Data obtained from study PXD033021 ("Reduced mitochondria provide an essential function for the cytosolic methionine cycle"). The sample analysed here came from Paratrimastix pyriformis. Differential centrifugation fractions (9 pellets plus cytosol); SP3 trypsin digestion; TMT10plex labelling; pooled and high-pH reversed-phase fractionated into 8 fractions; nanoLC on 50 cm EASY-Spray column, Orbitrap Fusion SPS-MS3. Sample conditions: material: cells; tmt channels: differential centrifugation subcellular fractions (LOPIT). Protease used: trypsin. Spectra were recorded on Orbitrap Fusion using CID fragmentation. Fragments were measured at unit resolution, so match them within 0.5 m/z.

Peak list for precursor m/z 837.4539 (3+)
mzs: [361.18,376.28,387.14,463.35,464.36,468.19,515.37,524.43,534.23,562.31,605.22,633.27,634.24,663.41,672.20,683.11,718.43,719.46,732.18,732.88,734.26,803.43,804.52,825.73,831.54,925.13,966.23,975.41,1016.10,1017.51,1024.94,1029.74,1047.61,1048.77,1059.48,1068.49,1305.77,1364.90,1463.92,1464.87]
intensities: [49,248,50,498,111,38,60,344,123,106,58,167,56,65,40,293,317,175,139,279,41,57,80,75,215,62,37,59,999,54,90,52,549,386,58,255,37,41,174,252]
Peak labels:
m/z 376.28: y1
m/z 463.35: y2
m/z 562.31: y3
m/z 663.41: y4
m/z 1047.61: y8
m/z 524.43: y8++
m/z 361.18: b1
m/z 605.22: b3
m/z 718.43: b4
m/z 1364.90: b9
m/z 683.11: b9++
m/z 1463.92: b10
m/z 732.88: b10++
m/z 1024.94: b16++
m/z 1068.49: b17++
m/z 1029.74: y8-H2O
m/z 966.23: b15-H2O++
m/z 803.43: a5
m/z 464.36: y2 M+1
m/z 719.46: b4 M+1
m/z 1048.77: y8 M+1
Best match: (+229.16)-MPFLIPC(+57.02)EFVPTDATVSK(+229.16)
How sure: confident, 99%
Theoretical neutral mass: 2509.3366 Da | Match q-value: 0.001 | Source protein: Uncharacterized protein (PAPYR_8357, A0ABQ8UE69) | Taxon: Paratrimastix pyriformis | Precursor neutral mass: 2509.340 Da | Order not fixed by the main ion series: P2-F3, I5-F9, P11-A14